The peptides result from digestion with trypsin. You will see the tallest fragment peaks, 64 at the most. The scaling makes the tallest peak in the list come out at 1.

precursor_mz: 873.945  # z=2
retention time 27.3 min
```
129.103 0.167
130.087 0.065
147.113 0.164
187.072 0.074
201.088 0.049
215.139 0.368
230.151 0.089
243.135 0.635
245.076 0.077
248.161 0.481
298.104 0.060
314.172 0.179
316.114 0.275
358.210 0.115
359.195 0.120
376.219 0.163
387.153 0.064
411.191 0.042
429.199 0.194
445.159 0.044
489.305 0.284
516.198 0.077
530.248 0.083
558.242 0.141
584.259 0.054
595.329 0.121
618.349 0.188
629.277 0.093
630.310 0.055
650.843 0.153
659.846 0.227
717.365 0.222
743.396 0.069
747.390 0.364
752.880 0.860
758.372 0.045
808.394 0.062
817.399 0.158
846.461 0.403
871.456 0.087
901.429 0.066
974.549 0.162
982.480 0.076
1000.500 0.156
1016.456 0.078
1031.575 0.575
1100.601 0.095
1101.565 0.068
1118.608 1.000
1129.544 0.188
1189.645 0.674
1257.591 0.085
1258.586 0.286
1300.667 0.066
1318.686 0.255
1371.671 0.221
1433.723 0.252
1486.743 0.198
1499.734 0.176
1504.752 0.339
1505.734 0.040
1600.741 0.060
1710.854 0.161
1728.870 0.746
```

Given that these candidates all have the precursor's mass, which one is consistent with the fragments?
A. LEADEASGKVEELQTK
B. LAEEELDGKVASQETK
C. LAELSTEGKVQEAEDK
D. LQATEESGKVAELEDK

Candidate A.

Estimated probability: 99%
Labelled peaks:
| m/z | ion |
|---|---|
| 129.103 | y1-18 |
| 130.087 | y1-17 |
| 147.113 | y1 |
| 187.072 | AD internal |
| 201.088 | EA internal |
| 215.139 | a2 |
| 230.151 | y2-18 |
| 243.135 | b2 |
| 245.076 | DE internal |
| 248.161 | y2 |
| 298.104 | EAD-18 internal |
| 314.172 | b3 |
| 316.114 | EAD internal |
| 358.210 | y3-18 |
| 359.195 | y3-17 |
| 376.219 | y3 |
| 387.153 | ADEA internal |
| 411.191 | b4-18 |
| 429.199 | b4 |
| 445.159 | EADE internal |
| 489.305 | y4 |
| 530.248 | a5 |
| 558.242 | b5 |
| 595.329 | y11^2 |
| 618.349 | y5 |
| 629.277 | b6 |
| 650.843 | y12-18^2 |
| 659.846 | y12^2 |
| 717.365 | y13^2 |
| 747.390 | y6 |
| 752.880 | y14^2 |
| 808.394 | y15-18^2 |
| 817.399 | y15^2 |
| 846.461 | y7 |
| 901.429 | b9 |
| 974.549 | y8 |
| 982.480 | b10-18 |
| 1000.500 | b10 |
| 1031.575 | y9 |
| 1100.601 | y10-18 |
| 1118.608 | y10 |
| 1129.544 | b11 |
| 1189.645 | y11 |
| 1258.586 | b12 |
| 1300.667 | y12-18 |
| 1318.686 | y12 |
| 1371.671 | b13 |
| 1433.723 | y13 |
| 1486.743 | y14-18 |
| 1499.734 | b14 |
| 1504.752 | y14 |